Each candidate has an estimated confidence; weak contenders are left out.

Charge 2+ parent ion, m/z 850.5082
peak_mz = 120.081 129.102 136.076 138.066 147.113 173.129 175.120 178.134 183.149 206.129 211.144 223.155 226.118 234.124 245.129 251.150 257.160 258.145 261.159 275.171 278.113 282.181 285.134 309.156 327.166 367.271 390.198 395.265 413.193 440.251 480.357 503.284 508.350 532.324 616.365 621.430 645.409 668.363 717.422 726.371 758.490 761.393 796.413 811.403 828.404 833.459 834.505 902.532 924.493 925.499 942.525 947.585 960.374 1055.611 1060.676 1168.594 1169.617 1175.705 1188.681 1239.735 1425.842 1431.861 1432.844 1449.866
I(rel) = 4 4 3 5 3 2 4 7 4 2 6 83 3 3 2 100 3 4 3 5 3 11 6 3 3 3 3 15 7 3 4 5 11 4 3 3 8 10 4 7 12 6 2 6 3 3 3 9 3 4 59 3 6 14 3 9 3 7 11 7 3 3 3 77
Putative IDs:
#1 HLPLALLPQTLLDQK, 0.99
Modified residues: none
Explained intensity: 76%
Bond coverage: 10 of 14
Neutral mass: 1699.002 Da
Residues whose order the peaks leave open: H1-L2, P3-L4, P8-T10
Peak annotations:
129.102 y1-H2O
147.113 y1
183.149 LP-CO internal
211.144 LP internal
223.155 a2
226.118 PQ internal
251.150 b2
257.160 y2-H2O
258.145 y2-NH3
275.171 y2
282.181 PLA internal
309.156 PQT-H2O internal
327.166 PQT internal
390.198 y3
395.265 LPLA internal
440.251 LPQT internal
503.284 y4
508.350 PLALL internal
532.324 b5
616.365 y5
645.409 b6
668.363 PQTLLD internal
758.490 b7
925.499 y8-NH3
942.525 y8
1055.611 y9
1239.735 y11
1425.842 b13
1431.861 y13-H2O
1432.844 y13-NH3
1449.866 y13

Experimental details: Species of origin: Homo sapiens. The sample: run type: fraction series; strain: Hep3B; material: cells; health: hepatocellular carcinoma; method: Q Exactive, data-dependent LC-MS/MS; fraction: fraction 19. The spectra were recorded with HCD fragmentation.